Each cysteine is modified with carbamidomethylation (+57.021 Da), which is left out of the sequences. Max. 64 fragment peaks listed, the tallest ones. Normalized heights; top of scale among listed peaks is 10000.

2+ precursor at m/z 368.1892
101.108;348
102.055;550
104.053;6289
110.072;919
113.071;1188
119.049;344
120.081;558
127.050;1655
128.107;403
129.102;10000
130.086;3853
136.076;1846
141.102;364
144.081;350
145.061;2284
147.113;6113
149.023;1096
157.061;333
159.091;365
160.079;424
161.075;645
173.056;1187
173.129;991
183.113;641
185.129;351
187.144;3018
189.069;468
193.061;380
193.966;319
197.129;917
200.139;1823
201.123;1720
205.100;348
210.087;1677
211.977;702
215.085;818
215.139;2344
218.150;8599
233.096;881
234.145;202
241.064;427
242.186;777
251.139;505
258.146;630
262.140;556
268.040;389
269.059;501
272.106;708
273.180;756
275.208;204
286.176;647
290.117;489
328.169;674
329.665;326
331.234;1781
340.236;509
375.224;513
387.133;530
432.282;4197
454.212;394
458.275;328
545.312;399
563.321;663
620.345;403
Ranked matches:
- DGMTIAK, probability 0.99
Chemical formula: C30H54N8O11S
Theoretical neutral mass: 734.3633 Da
Error: +0.8 ppm
Share of listed intensity explained: 73%
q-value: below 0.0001
Protein match: Aldehyde dehydrogenase, mitochondrial (Aldh2, P47738)
Position in protein: 410-416
Neutral mass: 734.364 Da
Residues whose order the peaks leave open: none
Fragment annotation: [(129.10, "y1-H2O"), (218.15, "y2"), (104.05, "immonium M"), (147.11, "y1"), (432.28, "y4"), (130.09, "y1-NH3"), (187.14, "internal-TI-CO"), (215.14, "internal-TI"), (145.06, "a2"), (200.14, "y2-H2O"), (331.23, "y3"), (201.12, "y2-NH3"), (173.06, "b2"), (197.13, "internal-TI-H2O"), (233.10, "internal-MT"), (215.09, "internal-MT-H2O"), (272.11, "internal-GMT-H2O"), (563.32, "y5"), (286.18, "internal-TIA"), (161.08, "internal-GM-CO"), (387.13, "b4-H2O"), (290.12, "internal-GMT"), (189.07, "internal-GM"), (620.35, "y6"), (545.31, "y5-H2O"), (185.13, "internal-IA"), (101.11, "immonium K"), (205.10, "internal-MT-CO")]

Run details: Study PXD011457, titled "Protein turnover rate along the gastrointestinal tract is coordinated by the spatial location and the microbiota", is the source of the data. Sample origin: Mus musculus. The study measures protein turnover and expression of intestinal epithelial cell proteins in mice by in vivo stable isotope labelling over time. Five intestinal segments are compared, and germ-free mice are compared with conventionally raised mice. Recorded for this sample: fraction: SAX fraction pH 3. The proteins had been digested by trypsin. Fragmented using HCD.